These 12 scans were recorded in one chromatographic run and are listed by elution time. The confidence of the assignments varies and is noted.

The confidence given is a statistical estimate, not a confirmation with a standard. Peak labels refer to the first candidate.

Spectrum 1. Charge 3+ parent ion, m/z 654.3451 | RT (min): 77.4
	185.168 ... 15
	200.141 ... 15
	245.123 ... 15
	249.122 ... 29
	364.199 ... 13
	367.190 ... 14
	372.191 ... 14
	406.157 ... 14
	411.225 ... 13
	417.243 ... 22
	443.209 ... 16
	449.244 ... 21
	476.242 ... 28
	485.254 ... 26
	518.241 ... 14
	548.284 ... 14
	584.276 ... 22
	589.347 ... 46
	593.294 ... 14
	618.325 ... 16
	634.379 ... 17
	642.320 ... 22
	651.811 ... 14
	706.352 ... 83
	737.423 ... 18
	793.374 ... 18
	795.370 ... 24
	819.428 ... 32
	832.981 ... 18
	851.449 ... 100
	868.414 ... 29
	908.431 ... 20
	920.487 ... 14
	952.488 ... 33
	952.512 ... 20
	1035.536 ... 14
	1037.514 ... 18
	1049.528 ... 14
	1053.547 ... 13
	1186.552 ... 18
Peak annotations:
y3 +EIR: 417.243
y4 +M: 548.284
y6 +SA: 706.352
y7 +L: 819.428
y8 +T: 920.487
b4-H2O: 411.225
Peptide matches: {"VLSELGVNTQTLSAMEIR": "90%"}
PTMs: none; Precursor error: -8.4 ppm

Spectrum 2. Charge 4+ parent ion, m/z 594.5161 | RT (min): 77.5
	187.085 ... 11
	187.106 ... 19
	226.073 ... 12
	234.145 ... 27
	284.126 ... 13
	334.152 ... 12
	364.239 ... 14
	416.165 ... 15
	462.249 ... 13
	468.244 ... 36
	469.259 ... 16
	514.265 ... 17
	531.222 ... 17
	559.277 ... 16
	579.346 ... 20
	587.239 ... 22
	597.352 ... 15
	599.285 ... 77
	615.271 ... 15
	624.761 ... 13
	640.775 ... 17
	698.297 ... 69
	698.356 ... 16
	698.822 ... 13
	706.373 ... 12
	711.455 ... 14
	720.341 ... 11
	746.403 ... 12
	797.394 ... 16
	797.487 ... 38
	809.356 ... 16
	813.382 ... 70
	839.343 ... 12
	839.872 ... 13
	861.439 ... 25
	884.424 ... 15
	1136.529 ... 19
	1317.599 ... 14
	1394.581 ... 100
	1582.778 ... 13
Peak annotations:
y2 +SK: 234.145
y4 +SF: 468.244
y5 +M: 599.285
y6 +V: 698.356
y7 +D: 813.382
y8 +A: 884.424
b2 +FW: 334.152
b11: 1394.581
b14(2+) +PAD: 839.343
internal-DPA: 284.126
Peptide matches: {"FWAHEHWGLDDPADVMSFSK": "90%"}
PTMs: none; Precursor error: -5.2 ppm; From protein: 4-aminobutyrate aminotransferase, mitochondrial (Abat, P50554)

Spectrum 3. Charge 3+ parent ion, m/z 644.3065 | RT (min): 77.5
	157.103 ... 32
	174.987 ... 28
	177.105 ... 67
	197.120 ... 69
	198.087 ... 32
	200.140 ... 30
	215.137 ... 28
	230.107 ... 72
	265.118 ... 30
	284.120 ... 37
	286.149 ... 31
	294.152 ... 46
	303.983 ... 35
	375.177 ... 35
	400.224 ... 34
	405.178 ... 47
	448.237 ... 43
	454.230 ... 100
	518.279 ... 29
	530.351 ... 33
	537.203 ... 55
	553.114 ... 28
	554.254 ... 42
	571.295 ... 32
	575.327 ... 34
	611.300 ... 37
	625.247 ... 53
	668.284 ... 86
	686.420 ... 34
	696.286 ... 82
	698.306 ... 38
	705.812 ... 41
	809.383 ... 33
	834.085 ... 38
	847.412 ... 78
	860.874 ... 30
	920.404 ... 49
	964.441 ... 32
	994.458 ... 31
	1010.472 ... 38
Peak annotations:
y2 +M[Oxidation]K: 294.152
y5 +SED: 625.247
y6 +A: 696.286
y7 +L: 809.383
b7: 847.412
y8-NH3: 920.404
b4-H2O: 454.230
a2: 215.137
internal-EFQ: 405.178
Peptide matches: {"ELTQVFEFQLASEDM[Oxidation]K": "90%"}
PTMs: oxidation on M15; Precursor error: -2.8 ppm; From protein: 3-alpha-hydroxysteroid dehydrogenase (Akr1c9, P23457)

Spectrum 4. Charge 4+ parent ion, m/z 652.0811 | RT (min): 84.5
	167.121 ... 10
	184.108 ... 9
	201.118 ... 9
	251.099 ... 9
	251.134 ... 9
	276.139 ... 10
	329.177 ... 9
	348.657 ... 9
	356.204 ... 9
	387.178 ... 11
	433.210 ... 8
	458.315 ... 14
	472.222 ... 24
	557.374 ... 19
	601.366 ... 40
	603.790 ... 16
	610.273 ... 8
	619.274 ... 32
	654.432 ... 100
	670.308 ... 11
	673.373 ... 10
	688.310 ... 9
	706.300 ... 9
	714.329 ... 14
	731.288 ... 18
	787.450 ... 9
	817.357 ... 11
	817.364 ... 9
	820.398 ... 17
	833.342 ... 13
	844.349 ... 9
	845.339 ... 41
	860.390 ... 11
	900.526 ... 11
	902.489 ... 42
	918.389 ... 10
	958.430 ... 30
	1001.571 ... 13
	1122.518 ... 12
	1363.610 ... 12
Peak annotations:
y4: 458.315
y5 +V: 557.374
y6 +P: 654.432
y17(2+): 902.489
b12: 1363.610
internal-DFGL: 433.210
Peptide matches: {"TFSHELSDFGLESTTGEIPVVAIR": "60%", "something unlisted": "40%"}

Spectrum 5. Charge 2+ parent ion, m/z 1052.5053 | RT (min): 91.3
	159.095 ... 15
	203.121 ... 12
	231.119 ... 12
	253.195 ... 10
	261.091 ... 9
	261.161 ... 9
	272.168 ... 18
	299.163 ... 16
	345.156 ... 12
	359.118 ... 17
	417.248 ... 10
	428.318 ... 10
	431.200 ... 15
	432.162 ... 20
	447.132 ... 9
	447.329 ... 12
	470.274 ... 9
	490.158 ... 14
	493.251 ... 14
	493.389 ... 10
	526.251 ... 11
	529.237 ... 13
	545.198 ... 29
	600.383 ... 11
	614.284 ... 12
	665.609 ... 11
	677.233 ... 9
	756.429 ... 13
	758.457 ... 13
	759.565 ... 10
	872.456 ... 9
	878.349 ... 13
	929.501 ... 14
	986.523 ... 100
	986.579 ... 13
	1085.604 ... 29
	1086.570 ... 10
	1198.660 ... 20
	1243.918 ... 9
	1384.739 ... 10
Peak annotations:
y3 +LER: 417.248
y8: 929.501
y9 +G: 986.523
y10 +V: 1085.604
y11 +L: 1198.660
y12 +W: 1384.739
b2 +MV: 231.119
a2: 203.121
internal-EGGD: 359.118
immonium W: 159.095
Peptide matches: {"MVMEGGDWLVGGDLQVLER": "90%"}
PTMs: none; Precursor error: -8.0 ppm

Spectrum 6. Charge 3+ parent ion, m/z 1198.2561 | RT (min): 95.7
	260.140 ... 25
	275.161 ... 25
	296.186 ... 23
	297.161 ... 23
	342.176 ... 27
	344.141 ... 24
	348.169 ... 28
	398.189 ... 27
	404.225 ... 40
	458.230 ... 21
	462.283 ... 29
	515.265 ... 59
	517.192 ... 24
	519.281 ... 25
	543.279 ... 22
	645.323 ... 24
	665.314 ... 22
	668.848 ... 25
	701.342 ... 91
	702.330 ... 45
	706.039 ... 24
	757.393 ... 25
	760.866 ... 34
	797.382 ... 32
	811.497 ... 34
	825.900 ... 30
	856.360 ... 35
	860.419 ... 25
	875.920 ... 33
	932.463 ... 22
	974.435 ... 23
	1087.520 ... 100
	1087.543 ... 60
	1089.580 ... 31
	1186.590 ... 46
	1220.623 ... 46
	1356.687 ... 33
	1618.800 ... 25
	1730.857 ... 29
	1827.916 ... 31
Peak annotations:
y6: 701.342
y9 +DGT: 974.435
y10 +L: 1087.520
y11 +V: 1186.590
y13 +GL: 1356.687
b5: 515.265
b13: 1220.623
b16(2+) +GWG: 760.866
y4-NH3: 458.230
y6-H2O(2+): 342.176
y18-NH3: 1827.916
b9-H2O: 932.463
b18-H2O: 1730.857
Peptide matches: {"GATWVALHNGGGVGWGEVINGGFGLVLDGTPEAEQK": "60%", "something unlisted": "40%"}

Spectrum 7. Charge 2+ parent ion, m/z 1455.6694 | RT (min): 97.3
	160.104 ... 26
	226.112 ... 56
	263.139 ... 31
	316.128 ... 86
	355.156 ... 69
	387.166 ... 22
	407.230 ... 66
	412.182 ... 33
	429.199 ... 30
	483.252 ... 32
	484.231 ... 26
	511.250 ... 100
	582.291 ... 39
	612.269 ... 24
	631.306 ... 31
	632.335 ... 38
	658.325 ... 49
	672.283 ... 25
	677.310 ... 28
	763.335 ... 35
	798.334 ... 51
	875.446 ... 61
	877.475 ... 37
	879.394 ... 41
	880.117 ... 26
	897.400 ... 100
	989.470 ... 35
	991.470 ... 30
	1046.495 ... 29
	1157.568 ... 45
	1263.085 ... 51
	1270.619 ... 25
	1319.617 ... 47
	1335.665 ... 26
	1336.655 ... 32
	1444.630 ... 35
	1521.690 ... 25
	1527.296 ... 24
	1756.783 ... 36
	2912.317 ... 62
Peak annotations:
y3 +PYK: 407.230
y7: 875.446
y8 +N: 989.470
y11 +SGW: 1319.617
b2 +EW: 316.128
b3 +A: 387.166
b6 +PGA: 612.269
b8 +EG: 798.334
b9 +V: 897.400
b11 +FL: 1157.568
b9-H2O: 879.394
internal-PGAEG: 412.182
internal-PGAEGV: 511.250
Peptide matches: {"EWAPGAEGVFLTGEFSGWNPFSHPYK": "90%"}
PTMs: none; Precursor error: -7.1 ppm; From protein: 1,4-alpha-glucan branching enzyme (Gbe1, A0A0G2JTB2)

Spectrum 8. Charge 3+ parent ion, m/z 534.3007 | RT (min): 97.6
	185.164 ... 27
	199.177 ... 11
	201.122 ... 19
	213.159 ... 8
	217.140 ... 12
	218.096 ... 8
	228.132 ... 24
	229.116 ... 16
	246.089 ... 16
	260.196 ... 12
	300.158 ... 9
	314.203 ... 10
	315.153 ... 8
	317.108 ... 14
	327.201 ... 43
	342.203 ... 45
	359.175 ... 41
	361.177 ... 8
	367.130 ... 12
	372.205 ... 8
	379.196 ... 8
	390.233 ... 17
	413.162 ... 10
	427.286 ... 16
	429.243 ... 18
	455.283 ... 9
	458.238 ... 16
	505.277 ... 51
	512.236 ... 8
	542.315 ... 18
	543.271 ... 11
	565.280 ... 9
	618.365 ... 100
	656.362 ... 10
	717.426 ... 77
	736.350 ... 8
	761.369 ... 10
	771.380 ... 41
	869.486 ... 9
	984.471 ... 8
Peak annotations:
y2 +LK: 260.196
y4 +NM: 505.277
y5 +I: 618.365
y6 +V: 717.426
b2 +LD: 229.116
b3 +I: 342.203
b4 +L: 455.283
b5 +S: 542.315
b6 +N: 656.362
b7 +D: 771.380
a2: 201.122
a3: 314.203
a4: 427.286
internal-LV-CO: 185.164
internal-LV: 213.159
internal-NM-CO: 218.096
internal-IN: 228.132
internal-NM: 246.089
internal-SND: 317.108
internal-VIN: 327.201
internal-INM: 359.175
internal-VINM: 458.238
Peptide matches: {"LDILSNDLVINMLK": "99%"}
PTMs: none; Precursor error: -6.4 ppm; From protein: Fructose-1,6-bisphosphatase 1 (Fbp1, P19112)

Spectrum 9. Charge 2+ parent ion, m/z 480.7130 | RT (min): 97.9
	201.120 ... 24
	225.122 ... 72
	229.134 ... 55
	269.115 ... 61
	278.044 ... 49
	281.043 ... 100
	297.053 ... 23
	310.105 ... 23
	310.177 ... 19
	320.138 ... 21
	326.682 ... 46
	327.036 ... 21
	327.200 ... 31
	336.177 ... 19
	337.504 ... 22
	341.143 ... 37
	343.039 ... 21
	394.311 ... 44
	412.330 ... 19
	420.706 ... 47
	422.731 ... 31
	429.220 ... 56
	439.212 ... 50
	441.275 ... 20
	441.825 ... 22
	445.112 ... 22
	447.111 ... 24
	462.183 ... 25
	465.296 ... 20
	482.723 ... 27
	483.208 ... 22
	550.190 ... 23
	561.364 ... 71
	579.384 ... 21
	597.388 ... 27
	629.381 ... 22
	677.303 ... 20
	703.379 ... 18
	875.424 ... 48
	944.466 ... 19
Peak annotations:
y7: 677.303
b4: 341.143
Peptide matches: {"EGPGTGEEGK": "60%", "something unlisted": "40%"}

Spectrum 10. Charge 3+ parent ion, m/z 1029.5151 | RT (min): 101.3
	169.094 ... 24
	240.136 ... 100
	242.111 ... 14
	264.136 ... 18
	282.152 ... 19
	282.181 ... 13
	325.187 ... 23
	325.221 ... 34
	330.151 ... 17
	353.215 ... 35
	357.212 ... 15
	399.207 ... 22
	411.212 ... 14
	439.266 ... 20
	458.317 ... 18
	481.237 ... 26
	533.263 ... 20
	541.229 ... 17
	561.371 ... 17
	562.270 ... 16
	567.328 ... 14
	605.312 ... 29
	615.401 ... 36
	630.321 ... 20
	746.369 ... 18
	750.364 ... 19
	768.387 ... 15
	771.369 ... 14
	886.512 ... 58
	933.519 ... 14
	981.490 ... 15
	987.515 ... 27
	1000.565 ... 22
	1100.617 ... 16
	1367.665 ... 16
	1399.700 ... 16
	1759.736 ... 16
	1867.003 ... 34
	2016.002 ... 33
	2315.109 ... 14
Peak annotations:
y4: 605.312
y7 +PER: 987.515
y16: 2016.002
y19 +GLE: 2315.109
y24(2+): 1367.665
b2 +AP: 169.094
b3 +A: 240.136
b4 +L: 353.215
a4: 325.221
internal-PAL: 282.181
internal-PMGL: 399.207
Peptide matches: {"APALGGSFAGLEPMGLLWAMEPERPFWR": "90%"}
PTMs: none; Precursor error: -2.3 ppm; From protein: Acyl-CoA thioesterase 4 (Acot4, D3ZIQ1)

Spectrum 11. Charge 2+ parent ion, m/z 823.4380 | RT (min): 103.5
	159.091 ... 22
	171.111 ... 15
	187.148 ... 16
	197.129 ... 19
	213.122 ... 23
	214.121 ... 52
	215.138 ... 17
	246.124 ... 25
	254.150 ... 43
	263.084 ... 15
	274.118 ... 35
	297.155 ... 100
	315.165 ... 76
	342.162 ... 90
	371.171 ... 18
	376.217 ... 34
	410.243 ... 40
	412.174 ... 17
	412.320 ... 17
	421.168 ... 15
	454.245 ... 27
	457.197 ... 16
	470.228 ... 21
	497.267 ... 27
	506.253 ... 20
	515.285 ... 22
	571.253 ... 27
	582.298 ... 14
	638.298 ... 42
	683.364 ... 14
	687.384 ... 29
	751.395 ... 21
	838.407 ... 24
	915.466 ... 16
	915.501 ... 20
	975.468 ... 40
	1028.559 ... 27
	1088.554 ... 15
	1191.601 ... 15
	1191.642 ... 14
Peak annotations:
y6: 687.384
y8 +DL: 915.501
y9 +L: 1028.559
y10 +Y: 1191.642
b2 +[Acetyl]-GL: 213.122
b3 +E: 342.162
y4-NH3: 470.228
Peptide matches: {"[Acetyl]-GLELYLDLLSQPSR": "90%"}
PTMs: acetylation on the N-terminus; Precursor error: -6.6 ppm; From protein: Glutathione S-transferase theta-2 (Gstt2, P30713)

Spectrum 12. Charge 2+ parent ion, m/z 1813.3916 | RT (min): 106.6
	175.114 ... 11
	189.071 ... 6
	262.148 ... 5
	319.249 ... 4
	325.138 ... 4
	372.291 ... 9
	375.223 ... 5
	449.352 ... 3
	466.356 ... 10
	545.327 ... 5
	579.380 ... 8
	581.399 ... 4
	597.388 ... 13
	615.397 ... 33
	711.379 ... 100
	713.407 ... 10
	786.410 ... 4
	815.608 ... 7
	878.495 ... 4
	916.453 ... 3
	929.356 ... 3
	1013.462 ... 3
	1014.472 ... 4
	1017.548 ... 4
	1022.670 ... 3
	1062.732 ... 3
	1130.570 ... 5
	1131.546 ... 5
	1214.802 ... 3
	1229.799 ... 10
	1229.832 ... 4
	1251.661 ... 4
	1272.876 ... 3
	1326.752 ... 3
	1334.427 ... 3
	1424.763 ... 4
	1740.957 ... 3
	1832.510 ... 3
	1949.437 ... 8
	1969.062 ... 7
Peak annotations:
y2 +SR: 262.148
y9: 1017.548
y11 +AY: 1251.661
b2 +MG: 189.071
b9: 916.453
b11 +DV: 1130.570
b10-H2O: 1013.462
b10-H2O+i: 1014.472
Peptide matches: {"MGELGLLAMDVPEELSGAGLDYLAYSIALEEISR": "60%", "something unlisted": "40%"}

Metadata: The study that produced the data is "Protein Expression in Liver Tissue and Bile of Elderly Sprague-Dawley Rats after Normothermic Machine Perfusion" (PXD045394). Species: Rattus norvegicus. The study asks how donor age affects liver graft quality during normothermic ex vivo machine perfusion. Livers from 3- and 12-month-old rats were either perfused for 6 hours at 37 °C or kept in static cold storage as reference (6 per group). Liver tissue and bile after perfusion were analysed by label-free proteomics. Conditions of this sample: strain: Sprague-Dawley; material: liver tissue. For digestion, trypsin was used. The mass spectrometer used for acquisition was impact II.